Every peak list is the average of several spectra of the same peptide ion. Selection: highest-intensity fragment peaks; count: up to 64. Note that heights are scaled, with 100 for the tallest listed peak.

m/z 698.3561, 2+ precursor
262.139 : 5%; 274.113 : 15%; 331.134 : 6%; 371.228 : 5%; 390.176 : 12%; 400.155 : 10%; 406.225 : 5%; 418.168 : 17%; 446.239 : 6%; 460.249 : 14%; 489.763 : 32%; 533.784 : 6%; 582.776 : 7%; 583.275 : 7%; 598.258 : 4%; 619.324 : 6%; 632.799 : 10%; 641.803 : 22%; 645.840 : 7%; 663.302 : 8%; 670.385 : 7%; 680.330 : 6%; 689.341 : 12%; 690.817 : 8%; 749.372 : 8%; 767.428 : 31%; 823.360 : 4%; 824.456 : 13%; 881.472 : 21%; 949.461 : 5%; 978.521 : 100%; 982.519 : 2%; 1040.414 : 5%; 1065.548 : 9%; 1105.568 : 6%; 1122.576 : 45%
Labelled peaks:
| m/z | ion |
|---|---|
| 460.249 | y4 |
| 670.385 | y6 |
| 767.428 | y7 |
| 824.456 | y8 |
| 881.472 | y9 |
| 978.521 | y10 |
| 489.763 | y10++ |
| 1065.548 | y11 |
| 1122.576 | y12 |
| 641.803 | y13++ |
| 274.113 | b2 |
| 331.134 | b3 |
| 418.168 | b4 |
| 823.360 | b9 |
| 1105.568 | y12-NH3 |
| 632.799 | y13-H2O++ |
| 400.155 | b4-H2O |
| 390.176 | a4 |
| 689.341 | prec-H2O++ |
Putative peptide: LC(cam)GSPGGPPLTSPR (prob. 99%)
PTMs: carbamidomethylation on C2
Backbone bonds with an ion: 10 of 13
Order not fixed by the main ion series: T11-R14

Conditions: Organism(s): Zea mays. MS2 fragmentation method: CID.